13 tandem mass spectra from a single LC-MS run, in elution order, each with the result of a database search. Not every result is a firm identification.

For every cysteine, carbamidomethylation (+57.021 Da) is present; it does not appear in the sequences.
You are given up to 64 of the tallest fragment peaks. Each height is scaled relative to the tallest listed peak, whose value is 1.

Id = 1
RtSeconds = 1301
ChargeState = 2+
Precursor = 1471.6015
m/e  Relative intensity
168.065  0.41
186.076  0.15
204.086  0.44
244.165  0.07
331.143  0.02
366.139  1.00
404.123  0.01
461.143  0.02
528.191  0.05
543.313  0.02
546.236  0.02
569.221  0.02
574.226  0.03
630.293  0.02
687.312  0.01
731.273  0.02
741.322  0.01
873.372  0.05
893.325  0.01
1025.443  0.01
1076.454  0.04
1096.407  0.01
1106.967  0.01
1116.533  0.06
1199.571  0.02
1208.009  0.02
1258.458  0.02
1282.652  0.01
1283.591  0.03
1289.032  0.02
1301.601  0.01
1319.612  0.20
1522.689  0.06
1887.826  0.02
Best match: N[+1825.6610]ECGILADPK (fairly confident)
Peak annotations: y2 (244.165) | y5 (543.313) | b3 (404.123) | b4 (461.143) | b5 (574.226) | b6 (687.312) | b8 (873.372) | b7-NH3 (741.322) | a5 (546.236) | ox HexNAc-2H2O (168.065) | ox HexNAc-H2O (186.076) | ox HexNAc (204.086) | ox HexHexNAc (366.139) | ox Hex2HexNAc (528.191) | Y0 (1116.533) | Y1 (1319.612) | Y2 (1522.689) | internal CGI (331.143)

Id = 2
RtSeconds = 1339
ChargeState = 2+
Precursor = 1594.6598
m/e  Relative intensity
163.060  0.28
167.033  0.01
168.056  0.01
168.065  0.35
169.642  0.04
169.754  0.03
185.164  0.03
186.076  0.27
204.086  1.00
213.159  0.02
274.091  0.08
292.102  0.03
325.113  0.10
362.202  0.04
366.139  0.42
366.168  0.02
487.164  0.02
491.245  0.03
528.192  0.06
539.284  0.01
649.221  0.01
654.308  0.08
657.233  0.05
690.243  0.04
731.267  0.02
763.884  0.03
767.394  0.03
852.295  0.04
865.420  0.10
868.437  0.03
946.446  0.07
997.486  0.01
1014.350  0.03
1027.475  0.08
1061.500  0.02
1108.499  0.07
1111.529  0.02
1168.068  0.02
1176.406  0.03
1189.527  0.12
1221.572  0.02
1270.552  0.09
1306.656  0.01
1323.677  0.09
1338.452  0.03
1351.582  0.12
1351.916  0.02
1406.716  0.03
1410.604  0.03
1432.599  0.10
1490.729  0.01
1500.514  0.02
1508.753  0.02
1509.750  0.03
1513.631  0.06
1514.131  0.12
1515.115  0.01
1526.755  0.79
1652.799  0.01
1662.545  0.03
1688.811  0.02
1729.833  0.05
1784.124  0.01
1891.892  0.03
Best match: IVNETLYENTK plus an N-glycan near 1865 Da; its composition is open (fairly confident)
Peak annotations: y3 (362.202) | y4 (491.245) | y5 (654.308) | y6 (767.394) | y7 (868.437) | y8 (997.486) | y9 (1111.529) | b2 (213.159) | b5-H2O (539.284) | a2 (185.164) | ox HexNAc-2H2O (168.065) | ox HexNAc-H2O (186.076) | ox HexNAc (204.086) | ox HexHexNAc (366.139) | ox Hex2HexNAc (528.192) | Y1^2 (763.884) | Y2^2 (865.420) | Y3^2 (946.446) | Y4^2 (1027.475) | Y5^2 (1108.499) | Y0 (1323.677) | Y1 (1526.755) | Y2 (1729.833) | Y3 (1891.892)

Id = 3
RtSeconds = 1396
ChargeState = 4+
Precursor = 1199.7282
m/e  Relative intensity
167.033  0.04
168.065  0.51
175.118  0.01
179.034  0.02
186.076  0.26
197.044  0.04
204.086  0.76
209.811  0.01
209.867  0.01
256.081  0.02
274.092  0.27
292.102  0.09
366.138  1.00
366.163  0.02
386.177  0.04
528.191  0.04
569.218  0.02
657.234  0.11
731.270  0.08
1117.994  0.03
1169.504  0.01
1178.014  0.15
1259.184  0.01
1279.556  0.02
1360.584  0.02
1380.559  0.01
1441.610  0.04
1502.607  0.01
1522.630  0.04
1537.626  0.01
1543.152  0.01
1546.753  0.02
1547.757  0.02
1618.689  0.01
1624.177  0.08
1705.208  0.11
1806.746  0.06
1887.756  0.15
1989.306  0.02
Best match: no peptide assigned

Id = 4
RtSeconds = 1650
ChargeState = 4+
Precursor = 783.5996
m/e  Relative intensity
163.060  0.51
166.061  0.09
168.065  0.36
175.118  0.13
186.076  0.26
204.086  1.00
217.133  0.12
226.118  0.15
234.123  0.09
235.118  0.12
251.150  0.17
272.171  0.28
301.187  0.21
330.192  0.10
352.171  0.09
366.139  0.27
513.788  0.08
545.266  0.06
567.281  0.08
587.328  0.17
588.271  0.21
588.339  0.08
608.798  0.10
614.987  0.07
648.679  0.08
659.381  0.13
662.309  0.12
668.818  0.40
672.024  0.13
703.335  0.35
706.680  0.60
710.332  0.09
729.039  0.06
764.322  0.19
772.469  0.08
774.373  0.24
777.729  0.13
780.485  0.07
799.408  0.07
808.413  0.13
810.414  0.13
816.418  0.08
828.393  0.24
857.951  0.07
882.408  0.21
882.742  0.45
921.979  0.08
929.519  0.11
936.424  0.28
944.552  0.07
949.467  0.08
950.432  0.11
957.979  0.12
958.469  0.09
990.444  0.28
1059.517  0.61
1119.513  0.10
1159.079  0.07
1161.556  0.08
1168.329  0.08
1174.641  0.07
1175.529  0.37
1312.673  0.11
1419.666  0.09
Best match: IHMDCSN[+1216.4229]LTALATSKPR (fairly confident)
Peak annotations: y1 (175.118) | y2 (272.171) | y5 (588.339) | y6 (659.381) | y6^2 (330.192) | y7 (772.469) | y9 (944.552) | b2 (251.150) | ox HexNAc-2H2O (168.065) | ox HexNAc-H2O (186.076) | ox HexNAc (204.086) | ox HexHexNAc (366.139) | Y1^3 (706.680) | Y2^3 (774.373) | Y3^3 (828.393) | Y4^3 (882.408) | Y5^3 (936.424) | Y0^2 (957.979) | Y1^2 (1059.517) | Y4^3 iso1 (882.742)

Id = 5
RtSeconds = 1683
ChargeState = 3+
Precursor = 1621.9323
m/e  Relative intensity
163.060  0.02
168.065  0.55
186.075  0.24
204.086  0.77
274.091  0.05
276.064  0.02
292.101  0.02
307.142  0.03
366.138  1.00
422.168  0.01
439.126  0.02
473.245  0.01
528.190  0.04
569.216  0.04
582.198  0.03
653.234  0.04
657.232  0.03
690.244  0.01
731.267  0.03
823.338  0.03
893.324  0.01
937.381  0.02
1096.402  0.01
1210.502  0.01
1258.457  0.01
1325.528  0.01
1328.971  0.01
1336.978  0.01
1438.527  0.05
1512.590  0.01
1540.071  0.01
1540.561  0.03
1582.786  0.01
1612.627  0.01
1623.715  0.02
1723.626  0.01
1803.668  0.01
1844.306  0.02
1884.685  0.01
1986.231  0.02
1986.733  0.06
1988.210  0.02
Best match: CDYYGCNQTADDCLNGLACDCK, glycosylated (about 2191 Da of glycan, composition uncertain) (fairly confident)
Peak annotations: y2 (307.142) | y3 (422.168) | y4 (582.198) | y5 (653.234) | y7 (823.338) | y8 (937.381) | y10 (1210.502) | y11 (1325.528) | y14 (1612.627) | b2 (276.064) | b3 (439.126) | ox HexNAc-2H2O (168.065) | ox HexNAc-H2O (186.075) | ox HexNAc (204.086) | ox HexHexNAc (366.138) | ox Hex2HexNAc (528.190) | Y0^2 (1336.978) | Y1^2 (1438.527) | Y2^2 (1540.071) | Y2^2 iso1 (1540.561)

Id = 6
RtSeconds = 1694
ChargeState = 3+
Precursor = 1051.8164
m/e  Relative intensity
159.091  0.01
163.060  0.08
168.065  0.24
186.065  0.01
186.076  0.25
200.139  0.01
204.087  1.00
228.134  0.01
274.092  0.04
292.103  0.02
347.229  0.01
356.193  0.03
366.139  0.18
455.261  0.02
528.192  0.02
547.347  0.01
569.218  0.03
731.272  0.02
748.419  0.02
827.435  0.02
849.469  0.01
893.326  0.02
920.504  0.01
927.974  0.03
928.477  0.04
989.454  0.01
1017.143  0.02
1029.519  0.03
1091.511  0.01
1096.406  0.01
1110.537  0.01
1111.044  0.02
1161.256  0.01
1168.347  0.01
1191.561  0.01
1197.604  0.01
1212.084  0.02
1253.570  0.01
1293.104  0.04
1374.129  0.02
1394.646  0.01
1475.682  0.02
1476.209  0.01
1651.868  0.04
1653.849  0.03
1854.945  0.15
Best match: NLQVYNATSNSLTVK plus an N-glycan near 1502 Da; its composition is open (fairly confident)
Peak annotations: y3 (347.229) | y5 (547.347) | y7 (748.419) | y8 (849.469) | y9 (920.504) | y11 (1197.604) | b2 (228.134) | b3 (356.193) | b4 (455.261) | a2 (200.139) | ox HexNAc-2H2O (168.065) | ox HexNAc-H2O (186.076) | ox HexNAc (204.087) | ox HexHexNAc (366.139) | ox Hex2HexNAc (528.192) | Y1^2 (927.974) | Y2^2 (1029.519) | Y3^2 (1110.537) | Y4^2 (1191.561) | Y0 (1651.868) | Y1 (1854.945) | Y1^2 iso1 (928.477) | Y3^2 iso1 (1111.044)

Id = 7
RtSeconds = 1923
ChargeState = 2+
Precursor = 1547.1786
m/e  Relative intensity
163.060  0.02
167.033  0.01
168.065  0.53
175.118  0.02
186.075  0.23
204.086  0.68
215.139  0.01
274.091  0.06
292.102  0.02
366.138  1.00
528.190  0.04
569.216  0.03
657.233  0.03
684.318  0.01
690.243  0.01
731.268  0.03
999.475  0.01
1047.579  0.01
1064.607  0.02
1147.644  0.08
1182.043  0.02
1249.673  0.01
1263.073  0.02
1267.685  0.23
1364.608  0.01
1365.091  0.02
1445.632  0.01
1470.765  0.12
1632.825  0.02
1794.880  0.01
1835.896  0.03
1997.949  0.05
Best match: TLTLFNVTR with an N-glycan of about 2029 Da, composition not settled (fairly confident)
Peak annotations: y1 (175.118) | b2 (215.139) | ox HexNAc-2H2O (168.065) | ox HexNAc-H2O (186.075) | ox HexNAc (204.086) | ox HexHexNAc (366.138) | ox Hex2HexNAc (528.190) | Y0 (1064.607) | Y1 (1267.685) | Y2 (1470.765) | Y3 (1632.825) | Y4 (1794.880)

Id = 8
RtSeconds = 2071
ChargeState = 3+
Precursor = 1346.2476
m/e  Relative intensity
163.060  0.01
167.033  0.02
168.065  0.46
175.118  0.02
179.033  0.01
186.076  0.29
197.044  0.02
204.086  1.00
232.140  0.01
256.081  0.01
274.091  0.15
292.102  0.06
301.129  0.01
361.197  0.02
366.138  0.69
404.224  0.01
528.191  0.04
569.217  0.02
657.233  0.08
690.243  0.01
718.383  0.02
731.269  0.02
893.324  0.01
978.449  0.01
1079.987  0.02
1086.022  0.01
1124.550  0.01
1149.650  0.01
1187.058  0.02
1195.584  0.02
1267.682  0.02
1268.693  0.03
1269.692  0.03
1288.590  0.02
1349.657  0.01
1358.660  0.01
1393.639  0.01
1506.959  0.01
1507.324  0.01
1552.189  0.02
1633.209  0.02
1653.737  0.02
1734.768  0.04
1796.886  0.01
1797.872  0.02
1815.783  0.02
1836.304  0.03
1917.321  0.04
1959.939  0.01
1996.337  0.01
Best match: ITPNNNGTYACFVSNLATGR with an N-glycan of about 1867 Da, composition not settled (fairly confident)
Peak annotations: y1 (175.118) | y2 (232.140) | y4 (404.224) | y7 (718.383) | y10 (1124.550) | y11 (1195.584) | y12 (1358.660) | y18^2 (978.449) | b15 (1653.737) | ox HexNAc-2H2O (168.065) | ox HexNAc-H2O (186.076) | ox HexNAc (204.086) | ox HexHexNAc (366.138) | ox Hex2HexNAc (528.191) | Y1^2 (1187.058) | Y2^2 (1288.590)

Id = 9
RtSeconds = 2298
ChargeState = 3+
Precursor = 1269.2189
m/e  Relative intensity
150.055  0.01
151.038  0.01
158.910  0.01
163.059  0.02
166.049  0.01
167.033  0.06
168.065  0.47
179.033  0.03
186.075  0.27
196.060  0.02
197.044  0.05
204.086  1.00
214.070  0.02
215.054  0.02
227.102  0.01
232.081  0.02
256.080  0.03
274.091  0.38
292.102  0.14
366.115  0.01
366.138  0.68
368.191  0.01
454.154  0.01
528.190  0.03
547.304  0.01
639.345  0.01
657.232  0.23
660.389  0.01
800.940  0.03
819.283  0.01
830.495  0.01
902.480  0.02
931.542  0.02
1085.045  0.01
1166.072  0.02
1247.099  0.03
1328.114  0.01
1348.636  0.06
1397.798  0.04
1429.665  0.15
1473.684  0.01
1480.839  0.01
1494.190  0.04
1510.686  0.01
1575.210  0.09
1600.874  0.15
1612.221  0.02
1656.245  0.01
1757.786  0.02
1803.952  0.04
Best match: VPGN[+2407.8518]VTAVLGETLK (fairly confident)
Peak annotations: y5 (547.304) | y6 (660.389) | y8 (830.495) | y9 (931.542) | b4 (368.191) | b7 (639.345) | ox HexNAc-2H2O (168.065) | ox HexNAc-H2O (186.075) | ox HexNAc (204.086) | ox NeuAc-H2O (274.091) | ox NeuAc (292.102) | ox HexHexNAc (366.138) | ox Hex2HexNAc (528.190) | ox HexHexNAcNeuAc (657.232) | Y1^2 (800.940) | Y2^2 (902.480) | Y0 (1397.798) | Y1 (1600.874) | Y2 (1803.952)

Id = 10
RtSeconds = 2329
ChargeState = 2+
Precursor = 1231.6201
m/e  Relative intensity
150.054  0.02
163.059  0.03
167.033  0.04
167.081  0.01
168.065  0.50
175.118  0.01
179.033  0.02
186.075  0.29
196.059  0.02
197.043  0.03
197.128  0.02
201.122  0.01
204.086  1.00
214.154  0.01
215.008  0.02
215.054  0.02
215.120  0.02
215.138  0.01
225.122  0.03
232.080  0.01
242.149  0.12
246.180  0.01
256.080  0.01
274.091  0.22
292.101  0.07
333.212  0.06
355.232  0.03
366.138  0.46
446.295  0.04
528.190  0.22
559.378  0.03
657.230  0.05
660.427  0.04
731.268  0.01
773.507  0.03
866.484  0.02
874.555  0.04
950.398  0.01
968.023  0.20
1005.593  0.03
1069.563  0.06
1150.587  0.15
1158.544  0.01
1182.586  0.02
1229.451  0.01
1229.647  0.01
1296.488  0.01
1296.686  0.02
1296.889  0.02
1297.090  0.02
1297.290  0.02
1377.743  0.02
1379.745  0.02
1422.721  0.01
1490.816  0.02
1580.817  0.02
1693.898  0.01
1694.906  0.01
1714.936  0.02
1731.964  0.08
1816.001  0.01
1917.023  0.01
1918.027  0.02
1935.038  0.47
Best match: LQLSNGNMTLTLLSVK with an N-glycan of about 730 Da, composition not settled (fairly confident)
Peak annotations: y2 (246.180) | y3 (333.212) | y4 (446.295) | y5 (559.378) | y6 (660.427) | y7 (773.507) | y8 (874.555) | y9 (1005.593) | y13 (1377.743) | y14 (1490.816) | b2 (242.149) | b3 (355.232) | b2-NH3 (225.122) | a2 (214.154) | ox HexNAc-2H2O (168.065) | ox HexNAc-H2O (186.075) | ox HexNAc (204.086) | ox HexHexNAc (366.138) | ox Hex2HexNAc (528.190) | Y0^2 (866.484) | Y1^2 (968.023) | Y2^2 (1069.563) | Y3^2 (1150.587) | Y0 (1731.964) | Y1 (1935.038) | internal TL-H2O (197.128) | internal LS (201.122) | internal TL (215.138)

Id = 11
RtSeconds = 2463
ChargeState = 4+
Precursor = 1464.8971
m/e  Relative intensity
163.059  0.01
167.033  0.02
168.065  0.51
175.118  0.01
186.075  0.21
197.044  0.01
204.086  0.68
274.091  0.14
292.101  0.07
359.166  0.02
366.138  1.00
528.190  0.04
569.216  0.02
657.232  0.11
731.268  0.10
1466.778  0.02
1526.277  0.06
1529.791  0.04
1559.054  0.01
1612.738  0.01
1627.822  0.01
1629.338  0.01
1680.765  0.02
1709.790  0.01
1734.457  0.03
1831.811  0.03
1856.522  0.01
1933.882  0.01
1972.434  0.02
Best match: unassigned

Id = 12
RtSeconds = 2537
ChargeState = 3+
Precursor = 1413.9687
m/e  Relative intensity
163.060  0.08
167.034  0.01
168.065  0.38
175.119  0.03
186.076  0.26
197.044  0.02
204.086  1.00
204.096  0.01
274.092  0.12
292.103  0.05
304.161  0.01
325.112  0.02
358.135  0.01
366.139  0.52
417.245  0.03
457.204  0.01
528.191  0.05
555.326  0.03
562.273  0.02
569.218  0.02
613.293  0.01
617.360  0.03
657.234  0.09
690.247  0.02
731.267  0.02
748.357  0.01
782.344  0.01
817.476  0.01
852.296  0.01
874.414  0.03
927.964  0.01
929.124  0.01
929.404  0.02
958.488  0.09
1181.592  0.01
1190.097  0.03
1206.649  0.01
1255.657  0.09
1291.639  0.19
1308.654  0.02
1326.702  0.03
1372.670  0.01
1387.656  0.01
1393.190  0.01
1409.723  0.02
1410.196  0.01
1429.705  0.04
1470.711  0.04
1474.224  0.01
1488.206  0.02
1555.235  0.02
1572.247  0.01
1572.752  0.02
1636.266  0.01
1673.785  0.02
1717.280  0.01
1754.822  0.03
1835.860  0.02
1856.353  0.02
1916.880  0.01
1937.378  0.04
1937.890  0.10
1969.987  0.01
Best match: NPNNDQVFPNGTLAPSIPIWGGSWR, glycosylated (about 1502 Da of glycan, composition uncertain), taking the precursor as the M+1 isotope peak (fairly confident)
Peak annotations: y1 (175.119) | y5 (562.273) | y6 (748.357) | y8 (958.488) | y11 (1255.657) | y12 (1326.702) | b7 (782.344) | b8 (929.404) | ox HexNAc-2H2O (168.065) | ox HexNAc-H2O (186.076) | ox HexNAc (204.086) | ox HexHexNAc (366.139) | ox Hex2HexNAc (528.191) | Y1^2 (1470.711) | Y2^2 (1572.247) | internal NDQ (358.135) | internal NDQV (457.204) | Y2^2 iso1 (1572.752)

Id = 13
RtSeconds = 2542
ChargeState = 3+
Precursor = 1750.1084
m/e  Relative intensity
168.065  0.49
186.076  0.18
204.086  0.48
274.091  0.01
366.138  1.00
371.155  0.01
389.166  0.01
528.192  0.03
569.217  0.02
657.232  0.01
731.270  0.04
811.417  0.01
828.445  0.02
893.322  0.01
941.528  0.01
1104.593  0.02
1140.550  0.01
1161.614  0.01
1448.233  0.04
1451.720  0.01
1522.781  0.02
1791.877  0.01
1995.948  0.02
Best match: no confident match

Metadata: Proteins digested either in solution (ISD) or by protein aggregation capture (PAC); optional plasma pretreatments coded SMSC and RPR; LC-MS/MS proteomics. Proteins were proteolysed with trypsin. Fragmented using HCD.